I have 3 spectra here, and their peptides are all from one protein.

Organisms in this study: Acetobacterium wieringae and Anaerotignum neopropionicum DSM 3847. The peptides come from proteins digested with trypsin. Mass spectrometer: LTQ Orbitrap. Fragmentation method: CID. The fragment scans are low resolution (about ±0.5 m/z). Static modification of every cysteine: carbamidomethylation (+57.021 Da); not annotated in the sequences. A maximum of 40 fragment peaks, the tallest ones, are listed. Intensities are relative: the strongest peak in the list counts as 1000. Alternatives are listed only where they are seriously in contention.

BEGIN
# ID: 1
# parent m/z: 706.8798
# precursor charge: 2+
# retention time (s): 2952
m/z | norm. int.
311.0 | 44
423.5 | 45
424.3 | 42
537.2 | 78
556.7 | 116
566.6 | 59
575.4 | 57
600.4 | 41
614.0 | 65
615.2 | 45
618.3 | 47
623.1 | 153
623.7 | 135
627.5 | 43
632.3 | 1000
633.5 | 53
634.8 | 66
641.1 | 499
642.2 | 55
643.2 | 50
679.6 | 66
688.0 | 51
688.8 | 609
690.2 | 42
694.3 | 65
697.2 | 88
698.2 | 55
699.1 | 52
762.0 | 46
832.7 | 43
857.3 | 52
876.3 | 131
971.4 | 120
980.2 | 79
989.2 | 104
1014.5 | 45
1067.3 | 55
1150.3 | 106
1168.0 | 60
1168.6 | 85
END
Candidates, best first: {"FYLLNGSNASTIL": "99%"}
Ion assignments: b2 (311.0) | b4 (537.2) | y6 (618.3) | a5 (623.1) | b6-H2O (690.2) | y9 (876.3) | y10-H2O (971.4) | b9 (980.2) | y10 (989.2) | b10 (1067.3) | b11-H2O (1150.3) | b11 (1168.6)

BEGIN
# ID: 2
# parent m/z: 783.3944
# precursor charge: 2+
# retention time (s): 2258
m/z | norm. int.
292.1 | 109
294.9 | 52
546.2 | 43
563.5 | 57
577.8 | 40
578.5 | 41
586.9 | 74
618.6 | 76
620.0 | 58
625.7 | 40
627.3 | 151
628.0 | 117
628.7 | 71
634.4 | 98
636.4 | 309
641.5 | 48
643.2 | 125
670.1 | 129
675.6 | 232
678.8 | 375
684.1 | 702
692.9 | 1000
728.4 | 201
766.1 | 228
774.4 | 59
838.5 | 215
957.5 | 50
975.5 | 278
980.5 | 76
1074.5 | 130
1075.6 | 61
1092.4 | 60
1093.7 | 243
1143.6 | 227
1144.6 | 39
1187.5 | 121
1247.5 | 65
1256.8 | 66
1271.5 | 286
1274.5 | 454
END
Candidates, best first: {"YQSIVHPNGFQIY": "99%"}
Ion assignments: b2 (292.1) | y5 (627.3) | b11^2 (636.4) | b12^2 or y12-H2O^2 (692.9) | b6 (728.4) | precursor-H2O^2 (774.4) | y7 (838.5) | y8-H2O (957.5) | y8 (975.5) | y9 (1074.5) | y9 isotope (1075.6) | b10 (1143.6) | b10 isotope (1144.6) | y10 (1187.5) | b11 (1271.5) | y11 (1274.5)

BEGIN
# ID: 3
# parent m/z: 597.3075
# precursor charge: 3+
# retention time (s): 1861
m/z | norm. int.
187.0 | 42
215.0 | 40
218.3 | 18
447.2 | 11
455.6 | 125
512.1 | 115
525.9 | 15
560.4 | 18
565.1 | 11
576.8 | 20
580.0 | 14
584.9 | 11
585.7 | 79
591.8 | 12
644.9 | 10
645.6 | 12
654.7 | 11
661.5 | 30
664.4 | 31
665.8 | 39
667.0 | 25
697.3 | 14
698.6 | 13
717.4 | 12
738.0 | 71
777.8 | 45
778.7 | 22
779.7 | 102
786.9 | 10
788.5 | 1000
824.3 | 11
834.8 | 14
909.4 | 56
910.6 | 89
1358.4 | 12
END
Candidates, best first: {"TITFDKPYYTLNDAK": "99%"}
Ion assignments: a2 (187.0) | y6 (661.5) | y11^2 (664.4) | y12^2 (738.0) | y13-H2O^2 (779.7) | y13^2 (788.5)

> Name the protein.
Clostridial hydrophobic W (FXB42_06730, A0A5D0WQQ7, Acetobacterium wieringae).

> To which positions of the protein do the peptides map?
YQSIVHPNGFQIY (205-217), FYLLNGSNASTIL (265-277), TITFDKPYYTLNDAK (278-292).

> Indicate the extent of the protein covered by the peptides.
13% coverage, from 41 of 321 residues.